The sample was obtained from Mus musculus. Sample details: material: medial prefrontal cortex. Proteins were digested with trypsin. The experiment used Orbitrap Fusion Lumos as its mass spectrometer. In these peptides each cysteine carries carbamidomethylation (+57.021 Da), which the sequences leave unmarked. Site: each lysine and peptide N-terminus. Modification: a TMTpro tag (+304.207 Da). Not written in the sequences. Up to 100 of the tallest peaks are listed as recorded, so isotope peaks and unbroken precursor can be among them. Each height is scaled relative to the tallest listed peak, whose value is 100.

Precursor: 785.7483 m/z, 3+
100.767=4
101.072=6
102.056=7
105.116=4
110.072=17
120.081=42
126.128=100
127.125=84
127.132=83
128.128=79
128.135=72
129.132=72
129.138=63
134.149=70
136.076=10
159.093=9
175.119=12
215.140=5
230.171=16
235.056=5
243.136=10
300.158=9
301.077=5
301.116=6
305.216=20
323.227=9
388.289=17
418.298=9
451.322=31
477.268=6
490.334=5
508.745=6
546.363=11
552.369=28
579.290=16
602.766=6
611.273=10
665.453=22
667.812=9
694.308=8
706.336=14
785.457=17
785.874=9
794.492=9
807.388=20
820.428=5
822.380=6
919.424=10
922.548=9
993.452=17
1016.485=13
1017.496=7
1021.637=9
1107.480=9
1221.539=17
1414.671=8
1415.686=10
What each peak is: 451.322 y1 +K, 552.369 y2 +T, 665.453 y3 +L, 794.492 y4 +E, 922.548 y5 +Q, 1021.637 y6 +V, 477.268 b2 +GD, 706.336 b4 +DN, 807.388 b5 +T, 993.452 b7 +GE, 1107.480 b8 +N, 1221.539 b9 +N, 1415.686 b11-H2O, 301.116 GEN internal, 101.072 imm. Q, 102.056 imm. E, 305.216 intact tag, 126.128 reporter, 127.125 reporter, 127.132 reporter, 128.128 reporter, 128.135 reporter, 129.132 reporter, 129.138 reporter, 134.149 reporter
Rank 1: GDDNTGENNIVQELTK, 99%
Error: +0.8 ppm | Share of listed intensity explained: 72% | Backbone bonds with an ion: 12 of 15 | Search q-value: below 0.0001 | Protein match: Arf-GAP with SH3 domain, ANK repeat and PH domain-containing protein 2 (Asap2, Q7SIG6) | Protein positions: 409-424 | Species: Mus musculus | Precursor neutral mass: 2354.223 Da | Order not fixed by the main ion series: G1-D2, D3-N4, G6-E7